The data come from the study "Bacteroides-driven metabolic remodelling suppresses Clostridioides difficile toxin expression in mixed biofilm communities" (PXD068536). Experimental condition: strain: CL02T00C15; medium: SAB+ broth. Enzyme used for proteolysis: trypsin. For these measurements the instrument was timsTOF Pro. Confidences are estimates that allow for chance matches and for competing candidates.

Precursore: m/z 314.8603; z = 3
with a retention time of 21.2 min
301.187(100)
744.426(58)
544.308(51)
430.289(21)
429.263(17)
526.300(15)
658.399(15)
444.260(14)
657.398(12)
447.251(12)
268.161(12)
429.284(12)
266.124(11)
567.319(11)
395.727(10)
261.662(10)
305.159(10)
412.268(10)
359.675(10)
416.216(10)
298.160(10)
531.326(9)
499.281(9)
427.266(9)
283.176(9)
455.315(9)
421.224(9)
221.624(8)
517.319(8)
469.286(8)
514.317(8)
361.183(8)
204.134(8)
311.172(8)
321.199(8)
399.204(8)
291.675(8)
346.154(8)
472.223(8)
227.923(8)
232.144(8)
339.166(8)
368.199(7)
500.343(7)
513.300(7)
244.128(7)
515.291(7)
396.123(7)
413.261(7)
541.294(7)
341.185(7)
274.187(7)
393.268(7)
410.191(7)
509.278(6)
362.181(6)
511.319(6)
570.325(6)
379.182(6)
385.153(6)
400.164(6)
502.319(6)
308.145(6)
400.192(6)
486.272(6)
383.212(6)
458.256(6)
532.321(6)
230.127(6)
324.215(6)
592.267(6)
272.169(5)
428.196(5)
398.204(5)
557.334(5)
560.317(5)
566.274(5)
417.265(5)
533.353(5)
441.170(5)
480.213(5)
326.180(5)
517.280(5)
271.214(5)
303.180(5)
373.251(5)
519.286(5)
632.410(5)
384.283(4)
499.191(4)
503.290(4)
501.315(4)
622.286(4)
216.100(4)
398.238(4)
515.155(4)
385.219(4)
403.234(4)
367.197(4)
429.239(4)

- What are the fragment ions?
  204.134 (y2 +GK), 301.187 (y3 +P), 429.284 (y4 +K), 544.308 (y5 +D), 657.398 (y6 +L), 744.426 (y7 +S), 283.176 (y3-H2O), 526.300 (y5-H2O), 268.161 (b3-H2O), 398.204 (int. DKPG)

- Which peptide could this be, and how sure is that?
  VVSLDKPGK - near certain

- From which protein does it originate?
  Choloylglycine hydrolase family protein (FSA04_01065, A0A5C6LJA1), residues 153 to 161; it is shared, with other genes numbering 1.

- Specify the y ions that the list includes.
  y2, y3, y4, y5, y6 and y7.

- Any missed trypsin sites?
  No missed cleavages.

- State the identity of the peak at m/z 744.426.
  m/z 744.426 is identified as y7, representing the last 7 residues (SLDKPGK), charge 1+.